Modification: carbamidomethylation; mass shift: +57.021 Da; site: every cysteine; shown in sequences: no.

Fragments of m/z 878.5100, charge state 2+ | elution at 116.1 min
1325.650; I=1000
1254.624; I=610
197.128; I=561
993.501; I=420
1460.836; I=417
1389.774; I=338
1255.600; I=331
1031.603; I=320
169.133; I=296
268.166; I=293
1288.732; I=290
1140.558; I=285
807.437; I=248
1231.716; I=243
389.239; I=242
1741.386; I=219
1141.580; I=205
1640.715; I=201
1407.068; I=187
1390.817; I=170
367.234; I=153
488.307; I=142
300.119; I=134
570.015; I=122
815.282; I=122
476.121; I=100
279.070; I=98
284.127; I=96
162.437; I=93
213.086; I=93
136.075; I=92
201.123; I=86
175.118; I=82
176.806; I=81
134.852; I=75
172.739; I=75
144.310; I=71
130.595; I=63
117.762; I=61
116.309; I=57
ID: VPVATGSLTELTVVLEK
P(correct): 99%
Next best: none in contention
Calculated monoisotopic mass: 1755.0030 Da; Precursor error: +1.4 ppm; Cleavages seen: 8 of 16; Observed mass: 1755.005 Da; Order not fixed by the main ion series: V1-P2, S7-L8, T9-V13, L15-K17
Matched peaks: a2 = 169.13, b2 = 197.13, PVA internal = 268.17, b4 = 367.23, y3 = 389.24, y4 = 488.31, y9 = 1031.60, y11 = 1231.72, y12 = 1288.73, y13 = 1389.77, y14 = 1460.84

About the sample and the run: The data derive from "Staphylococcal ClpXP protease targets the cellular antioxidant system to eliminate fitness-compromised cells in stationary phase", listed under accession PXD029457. The sample was obtained from Staphylococcus aureus. The protein sample was treated with trypsin for digestion. Data acquired on Orbitrap Fusion Lumos.